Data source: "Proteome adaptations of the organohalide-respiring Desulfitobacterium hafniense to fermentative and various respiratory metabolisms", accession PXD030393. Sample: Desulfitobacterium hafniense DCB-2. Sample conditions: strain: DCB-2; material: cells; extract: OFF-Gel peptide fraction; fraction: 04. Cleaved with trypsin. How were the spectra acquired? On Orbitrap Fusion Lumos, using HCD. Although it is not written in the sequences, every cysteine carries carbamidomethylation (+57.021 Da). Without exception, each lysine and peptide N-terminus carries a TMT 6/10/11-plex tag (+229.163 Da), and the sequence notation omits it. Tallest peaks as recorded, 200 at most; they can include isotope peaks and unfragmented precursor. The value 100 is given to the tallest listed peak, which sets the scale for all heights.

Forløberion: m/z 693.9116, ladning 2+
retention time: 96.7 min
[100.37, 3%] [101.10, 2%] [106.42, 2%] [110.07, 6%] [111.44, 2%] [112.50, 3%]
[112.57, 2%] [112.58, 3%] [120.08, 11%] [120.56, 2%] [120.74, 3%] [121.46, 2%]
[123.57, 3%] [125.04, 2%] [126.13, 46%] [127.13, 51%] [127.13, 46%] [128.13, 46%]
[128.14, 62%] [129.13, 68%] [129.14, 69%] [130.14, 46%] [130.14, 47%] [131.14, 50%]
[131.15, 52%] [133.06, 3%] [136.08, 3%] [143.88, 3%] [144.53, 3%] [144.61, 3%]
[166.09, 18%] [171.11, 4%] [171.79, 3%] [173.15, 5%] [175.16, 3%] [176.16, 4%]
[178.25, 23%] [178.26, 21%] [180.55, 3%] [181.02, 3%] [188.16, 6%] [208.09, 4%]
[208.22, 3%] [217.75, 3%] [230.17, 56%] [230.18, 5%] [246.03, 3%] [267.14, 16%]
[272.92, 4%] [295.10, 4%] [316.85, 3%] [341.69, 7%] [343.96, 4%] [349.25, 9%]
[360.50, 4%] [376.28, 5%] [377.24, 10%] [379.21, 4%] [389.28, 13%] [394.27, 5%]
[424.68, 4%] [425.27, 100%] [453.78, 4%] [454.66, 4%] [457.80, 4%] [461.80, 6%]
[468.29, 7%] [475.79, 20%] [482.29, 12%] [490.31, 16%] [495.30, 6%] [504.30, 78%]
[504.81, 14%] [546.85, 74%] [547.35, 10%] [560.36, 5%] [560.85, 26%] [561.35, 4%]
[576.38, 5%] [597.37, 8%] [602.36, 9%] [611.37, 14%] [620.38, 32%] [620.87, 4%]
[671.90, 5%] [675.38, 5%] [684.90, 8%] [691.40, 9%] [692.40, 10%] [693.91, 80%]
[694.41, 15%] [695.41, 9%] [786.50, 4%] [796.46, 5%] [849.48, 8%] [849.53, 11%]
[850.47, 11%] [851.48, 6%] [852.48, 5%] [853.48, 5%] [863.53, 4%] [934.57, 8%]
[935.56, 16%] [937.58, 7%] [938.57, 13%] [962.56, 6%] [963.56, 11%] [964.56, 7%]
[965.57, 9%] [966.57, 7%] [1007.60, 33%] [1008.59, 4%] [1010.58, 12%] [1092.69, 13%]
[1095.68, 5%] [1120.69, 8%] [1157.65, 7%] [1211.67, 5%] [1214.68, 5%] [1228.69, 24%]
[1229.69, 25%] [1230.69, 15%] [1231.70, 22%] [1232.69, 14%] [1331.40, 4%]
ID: FKDTGITF [0.95]
PTMs: only the fixed ones | Protein's organism: Desulfitobacterium hafniense | Specificity: one end was not made by the enzyme | Residues whose order the peaks leave open: K2-D3
Fragment matches: 120.08 immonium F; 126.13 reporter ion; 127.13 reporter ion; 127.13 reporter ion; 128.13 reporter ion; 128.14 reporter ion; 129.13 reporter ion; 129.14 reporter ion; 130.14 reporter ion; 130.14 reporter ion; 131.14 reporter ion; 131.15 reporter ion; 166.09 y1; 230.17 intact tag; 267.14 y2; 349.25 a1; 377.24 b1; 475.79 b4++; 495.30 b5-H2O++; 504.30 b5++; 504.81 b5++ iso1; 560.85 b6++; 561.35 b6++ iso1; 602.36 b7-H2O++; 611.37 b7++; 684.90 precursor-H2O++; 693.91 precursor++; 694.41 precursor++ iso1; 849.53 b3; 1007.60 b5; 1010.58 y7; 1092.69 a6; 1120.69 b6